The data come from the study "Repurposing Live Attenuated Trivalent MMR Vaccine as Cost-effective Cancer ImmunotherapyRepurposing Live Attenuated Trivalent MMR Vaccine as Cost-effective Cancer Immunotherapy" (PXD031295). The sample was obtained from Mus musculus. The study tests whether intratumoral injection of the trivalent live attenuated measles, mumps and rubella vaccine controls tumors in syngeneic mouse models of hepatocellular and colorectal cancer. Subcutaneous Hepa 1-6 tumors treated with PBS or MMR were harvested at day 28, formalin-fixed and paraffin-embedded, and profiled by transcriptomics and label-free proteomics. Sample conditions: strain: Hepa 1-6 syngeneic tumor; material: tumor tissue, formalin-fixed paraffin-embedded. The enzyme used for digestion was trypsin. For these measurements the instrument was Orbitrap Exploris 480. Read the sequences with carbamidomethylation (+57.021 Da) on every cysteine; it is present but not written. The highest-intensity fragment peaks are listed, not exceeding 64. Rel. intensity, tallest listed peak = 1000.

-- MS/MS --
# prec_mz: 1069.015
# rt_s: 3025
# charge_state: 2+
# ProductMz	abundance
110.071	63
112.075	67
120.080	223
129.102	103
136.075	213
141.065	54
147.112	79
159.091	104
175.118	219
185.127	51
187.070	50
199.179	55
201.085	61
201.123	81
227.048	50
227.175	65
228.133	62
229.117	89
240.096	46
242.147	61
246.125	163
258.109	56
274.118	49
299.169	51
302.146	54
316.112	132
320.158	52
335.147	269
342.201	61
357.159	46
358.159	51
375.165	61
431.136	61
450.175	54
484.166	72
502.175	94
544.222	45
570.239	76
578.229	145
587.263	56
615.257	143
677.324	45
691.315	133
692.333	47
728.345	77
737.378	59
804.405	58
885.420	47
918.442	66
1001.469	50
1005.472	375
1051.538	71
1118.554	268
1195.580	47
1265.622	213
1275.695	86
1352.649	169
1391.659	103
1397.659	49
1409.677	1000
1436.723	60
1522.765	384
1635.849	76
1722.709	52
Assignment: ADAEDLLGSFLSNILQDCR, confident, 99%
Mods: only the fixed ones | Molecular formula: C90H145N25O33S | Calculated monoisotopic mass: 2136.0157 Da | Intensity explained: 72% | Bonds covered: 16 of 18 | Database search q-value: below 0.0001 | Protein match: MMS19 nucleotide excision repair protein homolog (Mms19, Q9D071) | Residues: 340-358 | Taxon: Mus musculus | Measured neutral mass: 2136.015 Da
Peaks accounted for:
120.080	Imm-F
175.118	y1
187.070	b2
199.179	int. LL-CO
201.085	int. AE
201.123	int. LS
227.175	int. LL
228.133	int. NI
229.117	int. DL
240.096	b3-H2O
242.147	int. LQ
258.109	b3
316.112	int. DAE
335.147	y2
342.201	int. DLL
358.159	int. EDL
431.136	int. DAED
450.175	y3
484.166	b5-H2O
502.175	b5
578.229	y4
587.263	a6
615.257	b6
691.315	y5
728.345	b7
804.405	y6
918.442	y7
1005.472	y8
1118.554	y9
1265.622	y10
1352.649	y11
1391.659	y12-H2O
1409.677	y12
1522.765	y13
1635.849	y14